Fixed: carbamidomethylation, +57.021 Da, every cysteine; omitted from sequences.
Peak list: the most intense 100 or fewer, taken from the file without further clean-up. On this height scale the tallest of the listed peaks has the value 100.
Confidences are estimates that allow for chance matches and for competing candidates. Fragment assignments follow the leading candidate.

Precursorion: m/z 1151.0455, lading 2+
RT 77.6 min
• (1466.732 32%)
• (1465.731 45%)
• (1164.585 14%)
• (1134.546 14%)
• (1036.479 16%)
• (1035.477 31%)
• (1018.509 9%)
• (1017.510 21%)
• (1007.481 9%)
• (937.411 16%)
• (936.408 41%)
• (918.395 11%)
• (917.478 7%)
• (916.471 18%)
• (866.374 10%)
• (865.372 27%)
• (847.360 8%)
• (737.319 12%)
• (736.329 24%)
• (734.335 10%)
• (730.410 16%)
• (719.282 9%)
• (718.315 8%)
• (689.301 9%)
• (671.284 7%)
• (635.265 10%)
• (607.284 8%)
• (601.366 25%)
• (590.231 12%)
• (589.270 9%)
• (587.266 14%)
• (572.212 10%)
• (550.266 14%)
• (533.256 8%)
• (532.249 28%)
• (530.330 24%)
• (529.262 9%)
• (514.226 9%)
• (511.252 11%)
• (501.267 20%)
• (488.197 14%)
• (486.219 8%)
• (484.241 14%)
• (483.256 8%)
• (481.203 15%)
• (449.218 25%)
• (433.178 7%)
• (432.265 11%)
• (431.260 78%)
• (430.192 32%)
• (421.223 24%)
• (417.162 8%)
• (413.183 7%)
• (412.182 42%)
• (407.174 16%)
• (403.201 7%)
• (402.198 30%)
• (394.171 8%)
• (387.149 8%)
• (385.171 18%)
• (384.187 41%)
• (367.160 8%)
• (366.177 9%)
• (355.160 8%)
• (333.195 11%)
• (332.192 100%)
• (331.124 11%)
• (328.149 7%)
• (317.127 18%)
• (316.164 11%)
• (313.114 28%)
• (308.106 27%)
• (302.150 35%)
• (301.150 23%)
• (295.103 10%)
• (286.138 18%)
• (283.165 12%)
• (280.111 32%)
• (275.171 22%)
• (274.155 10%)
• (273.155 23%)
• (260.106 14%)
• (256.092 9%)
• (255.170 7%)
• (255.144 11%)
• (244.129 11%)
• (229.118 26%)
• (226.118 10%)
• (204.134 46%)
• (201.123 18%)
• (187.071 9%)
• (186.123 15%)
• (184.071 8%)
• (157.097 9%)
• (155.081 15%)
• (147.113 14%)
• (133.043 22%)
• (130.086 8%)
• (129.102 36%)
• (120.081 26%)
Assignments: immonium F (120.081) | y1-H2O (129.102) | y1-NH3 (130.086) | immonium C(cam) (133.043) | y1 (147.113) | y2-H2O (186.123) | a2 (201.123) | y2 (204.134) | int(SGV-H2O) (226.118) | b2 (229.118) | int(SGV) (244.129) | y3 (275.171) | b3 (286.138) | int(GSGV) (301.150) | int(FPG) (302.150) | int(GVC) (317.127) | int(EGSG) (331.124) | y4 (332.192) | y4 isotope (333.195) | b4-H2O (355.160) | int(GEEA) (387.149) | a5 (402.198) | a5 isotope (403.201) | int(VCF) (407.174) | b5-H2O (412.182) | b5-H2O isotope (413.183) | int(TGEE) (417.162) | b5 (430.192) | y5 (431.260) | y5 isotope (432.265) | int(FPGF) (449.218) | a6 (501.267) | b6-H2O (511.252) | b6 (529.262) | y6 (530.330) | int(PGFFT) (550.266) | y7 (601.366) | int(PGFFTG) (607.284) | b7-H2O (671.284) | y8 (730.410) | y10 (916.471) | y10 isotope (917.478) | y11 (1017.510) | y11 isotope (1018.509) | y12 (1164.585) | y15 (1465.731) | y15 isotope (1466.732)
Plausible peptides:
1. VEGSGVCFPGFFTGEEAVVGAGK | 99%
Modifications: only the fixed ones | Elemental formula: C103H153N25O33S | Calculated monoisotopic mass: 2300.0783 Da | Protein: Glycine reductase complex proprotein GrdE2 (grdE-2, Q73KU7) | Protein positions: 72-94 | Taxon: Treponema denticola | Observed mass: 2300.076 Da | Order not fixed by the main ion series: V1-E2, S4-G5, C7-F8, P9-F11, G14-E15

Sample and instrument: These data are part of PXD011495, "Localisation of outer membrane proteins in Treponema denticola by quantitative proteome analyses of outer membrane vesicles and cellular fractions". The sample was prepared from Treponema denticola ATCC 35405. Proteolysis: trypsin. Recorded on Q Exactive.